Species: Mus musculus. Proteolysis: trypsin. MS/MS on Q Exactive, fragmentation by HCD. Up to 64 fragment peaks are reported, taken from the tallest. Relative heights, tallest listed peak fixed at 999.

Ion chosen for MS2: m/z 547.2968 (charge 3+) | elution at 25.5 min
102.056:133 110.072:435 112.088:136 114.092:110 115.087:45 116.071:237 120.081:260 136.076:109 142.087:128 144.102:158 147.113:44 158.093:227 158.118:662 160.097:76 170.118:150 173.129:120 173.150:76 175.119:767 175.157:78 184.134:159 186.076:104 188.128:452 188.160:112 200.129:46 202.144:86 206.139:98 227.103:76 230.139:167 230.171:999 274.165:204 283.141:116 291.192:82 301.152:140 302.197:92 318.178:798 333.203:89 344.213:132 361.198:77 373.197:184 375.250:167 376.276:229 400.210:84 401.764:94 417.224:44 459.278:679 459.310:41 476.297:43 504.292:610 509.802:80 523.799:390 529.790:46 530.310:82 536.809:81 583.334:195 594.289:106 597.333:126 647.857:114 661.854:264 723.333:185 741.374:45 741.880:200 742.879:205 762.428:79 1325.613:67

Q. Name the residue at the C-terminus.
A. R, arginine.

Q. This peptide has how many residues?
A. 9 residues long.

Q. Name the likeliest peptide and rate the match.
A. (+229.16)-NTK(+229.16)DEFEE(+14.02)R, highly likely

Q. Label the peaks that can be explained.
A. [(175.119, "y1"), (318.178, "y2"), (594.289, "y4"), (723.333, "y5"), (344.213, "b1"), (401.764, "b3^2"), (459.278, "b4^2"), (523.799, "b5^2"), (597.333, "b6^2"), (661.854, "b7^2"), (158.093, "y1-17"), (301.152, "y2-17"), (102.056, "immonium E"), (112.088, "immonium R-17"), (120.081, "immonium F"), (230.171, "cleaved tag")]

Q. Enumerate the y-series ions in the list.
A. y1, y2, y4 and y5.

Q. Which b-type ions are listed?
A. b1, b3, b4, b5, b6 and b7.